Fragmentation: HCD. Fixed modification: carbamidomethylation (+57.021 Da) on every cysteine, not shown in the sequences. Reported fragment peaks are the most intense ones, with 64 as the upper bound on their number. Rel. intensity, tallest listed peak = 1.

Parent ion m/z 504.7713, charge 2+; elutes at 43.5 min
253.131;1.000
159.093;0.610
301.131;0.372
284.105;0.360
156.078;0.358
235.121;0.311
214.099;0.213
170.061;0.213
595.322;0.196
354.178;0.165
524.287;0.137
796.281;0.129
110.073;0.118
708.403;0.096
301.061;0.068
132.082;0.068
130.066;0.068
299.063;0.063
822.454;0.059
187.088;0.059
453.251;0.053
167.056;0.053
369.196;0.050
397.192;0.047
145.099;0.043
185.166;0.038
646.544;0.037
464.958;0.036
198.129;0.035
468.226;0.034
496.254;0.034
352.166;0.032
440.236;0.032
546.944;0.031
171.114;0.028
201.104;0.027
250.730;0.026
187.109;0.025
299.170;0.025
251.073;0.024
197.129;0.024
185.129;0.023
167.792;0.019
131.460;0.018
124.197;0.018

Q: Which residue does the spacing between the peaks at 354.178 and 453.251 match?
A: Gap 99.073: valine (V), residue mass 99.068.

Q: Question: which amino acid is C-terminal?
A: Histidine (H)

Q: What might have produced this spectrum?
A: WNLAAVTPH (99%)

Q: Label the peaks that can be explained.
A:
* 156.078 = y1
* 253.131 = y2
* 354.178 = y3
* 453.251 = y4
* 524.287 = y5
* 595.322 = y6
* 708.403 = y7
* 822.454 = y8
* 301.131 = b2
* 235.121 = y2-H2O
* 284.105 = b2-NH3
* 397.192 = b3-NH3
* 468.226 = b4-NH3
* 496.254 = precursor-NH3(2+)
* 171.114 = int(AV)
* 185.129 = int(LA)
* 110.073 = imm. H
* 159.093 = imm. W

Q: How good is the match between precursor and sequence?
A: That is an error of +9.1 ppm, since the calculated m/z is 504.7667.

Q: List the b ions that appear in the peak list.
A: b2.